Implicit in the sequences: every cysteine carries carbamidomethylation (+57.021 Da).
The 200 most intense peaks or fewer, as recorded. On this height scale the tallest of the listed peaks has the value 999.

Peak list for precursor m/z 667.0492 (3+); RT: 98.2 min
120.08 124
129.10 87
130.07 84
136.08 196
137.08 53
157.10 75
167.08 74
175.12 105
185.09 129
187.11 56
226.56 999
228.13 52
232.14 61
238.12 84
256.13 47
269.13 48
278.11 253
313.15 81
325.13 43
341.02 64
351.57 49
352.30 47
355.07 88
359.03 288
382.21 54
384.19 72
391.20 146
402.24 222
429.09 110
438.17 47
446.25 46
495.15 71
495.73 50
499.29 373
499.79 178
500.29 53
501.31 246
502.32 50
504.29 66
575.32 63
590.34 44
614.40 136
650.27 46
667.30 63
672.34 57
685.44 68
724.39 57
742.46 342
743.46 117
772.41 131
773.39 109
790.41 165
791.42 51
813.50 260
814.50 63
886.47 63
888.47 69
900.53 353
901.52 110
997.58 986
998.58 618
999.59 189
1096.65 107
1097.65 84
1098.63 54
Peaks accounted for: -
Assignment: not identified
Neutral mass: 1998.126 Da

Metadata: The biological material was derived from Fomitopsis pinicola. The proteins were cleaved with trypsin. Tandem mass spectra were obtained on Orbitrap Exploris 480.